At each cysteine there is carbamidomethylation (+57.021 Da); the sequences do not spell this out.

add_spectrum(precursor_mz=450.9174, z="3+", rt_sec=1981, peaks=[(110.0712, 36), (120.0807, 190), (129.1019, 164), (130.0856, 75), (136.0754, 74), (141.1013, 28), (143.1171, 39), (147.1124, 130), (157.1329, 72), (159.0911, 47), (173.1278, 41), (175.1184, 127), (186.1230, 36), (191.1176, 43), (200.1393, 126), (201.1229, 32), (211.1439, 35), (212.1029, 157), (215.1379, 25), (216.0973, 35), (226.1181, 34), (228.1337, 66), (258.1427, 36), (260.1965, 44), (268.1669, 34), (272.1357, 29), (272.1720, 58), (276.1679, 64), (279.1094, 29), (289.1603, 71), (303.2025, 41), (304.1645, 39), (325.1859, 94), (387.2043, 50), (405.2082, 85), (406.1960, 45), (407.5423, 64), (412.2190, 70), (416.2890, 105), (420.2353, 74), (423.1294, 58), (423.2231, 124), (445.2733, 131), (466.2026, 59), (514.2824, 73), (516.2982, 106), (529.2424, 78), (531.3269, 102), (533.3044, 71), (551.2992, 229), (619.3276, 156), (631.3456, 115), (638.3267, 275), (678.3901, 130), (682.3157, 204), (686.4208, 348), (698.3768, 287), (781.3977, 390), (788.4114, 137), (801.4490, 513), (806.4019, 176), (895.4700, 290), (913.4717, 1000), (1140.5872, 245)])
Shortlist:
* LPNLSQFKFEK [0.99]
Mods: none; Theoretical neutral mass: 1349.7343 Da; Error: -2.9 ppm; Share of listed intensity explained: 43%; Bonds covered: 8 of 10; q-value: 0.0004; Observed mass: 1349.730 Da
Fragment matches: {"y1 +K": 147.1124, "y3 +FE": 423.2231, "y4 2+ +K": 276.1679, "y5 +F": 698.3768, "y7 +SQ": 913.4717, "y9 +NL": 1140.5872, "y10 2+ +P": 619.3276, "b2 +LP": 211.1439, "b3 +N": 325.1859, "y1-H2O": 129.1019, "y1-NH3": 130.0856, "y2-H2O": 258.1427, "y3-H2O": 405.2082, "y3-NH3": 406.1960, "y4-H2O": 533.3044, "y7-H2O": 895.4700, "internal PNLS": 412.2190, "internal QFKF": 551.2992, "immonium F": 120.0807}

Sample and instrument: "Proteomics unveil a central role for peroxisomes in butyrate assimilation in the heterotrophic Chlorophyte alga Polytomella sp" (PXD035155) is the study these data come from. Sample species: Polytomella sp. SAG 198.80. Experimental condition: strain: SAG 198.80; material: cells; medium: HBP medium with butyrate (1 gC/L); time: exponential growth phase. Proteins were cut into peptides with trypsin. Instrument of acquisition: Q Exactive HF.